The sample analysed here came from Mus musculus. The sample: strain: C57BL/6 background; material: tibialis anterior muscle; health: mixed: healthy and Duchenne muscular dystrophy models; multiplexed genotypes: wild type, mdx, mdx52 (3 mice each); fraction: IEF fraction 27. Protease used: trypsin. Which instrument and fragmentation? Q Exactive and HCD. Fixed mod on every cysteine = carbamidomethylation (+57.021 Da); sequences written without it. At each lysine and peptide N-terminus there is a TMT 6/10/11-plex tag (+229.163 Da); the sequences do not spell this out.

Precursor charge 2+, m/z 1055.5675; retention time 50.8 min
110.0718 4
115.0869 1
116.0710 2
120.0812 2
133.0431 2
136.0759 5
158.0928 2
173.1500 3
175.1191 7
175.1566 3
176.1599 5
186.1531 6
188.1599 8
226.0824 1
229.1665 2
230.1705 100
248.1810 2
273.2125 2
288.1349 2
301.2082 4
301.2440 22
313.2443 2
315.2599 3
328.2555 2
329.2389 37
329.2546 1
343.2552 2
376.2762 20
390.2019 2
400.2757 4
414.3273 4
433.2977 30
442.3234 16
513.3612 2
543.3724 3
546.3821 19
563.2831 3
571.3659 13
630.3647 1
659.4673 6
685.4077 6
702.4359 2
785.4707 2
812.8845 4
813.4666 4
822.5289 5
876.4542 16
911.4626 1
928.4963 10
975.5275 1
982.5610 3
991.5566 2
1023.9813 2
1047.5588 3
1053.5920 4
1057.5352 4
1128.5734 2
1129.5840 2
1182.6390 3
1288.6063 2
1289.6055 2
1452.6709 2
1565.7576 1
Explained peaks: 133.0431: C(cam) immonium; 136.0759: Y immonium; 230.1705: cleaved tag; 301.2440: a1; 329.2389: b1; 376.2762: y1; 414.3273: a2; 433.2977: y2; 442.3234: b2; 543.3724: a3; 546.3821: y3; 571.3659: b3; 659.4673: y4; 685.4077: b4; 785.4707: a5; 813.4666: b5; 822.5289: y5; 911.4626: b6-NH3; 928.4963: b6; 982.5610: y6; 1053.5920: y7; 1057.5352: b7; 1128.5734: b8; 1129.5840: b8 isotope; 1182.6390: y8; 1288.6063: b9; 1289.6055: b9 isotope
Proposed peptides: {"VIENQDEACYILGK": 0.99}
Modified residues: only the fixed ones
Chemical formula: C87[13C]8H154N20[15N]2O29S
Monoisotopic mass: 2109.1182 Da
Mass error: +1.1 ppm
Explained intensity: 75%
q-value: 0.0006
Protein match: Neurobeachin like 1 (Nbeal1, E9PYP2)
Location: 1599-1612
Taxon: Mus musculus
Precursor neutral mass: 2109.120 Da
Residues the ladder does not order: none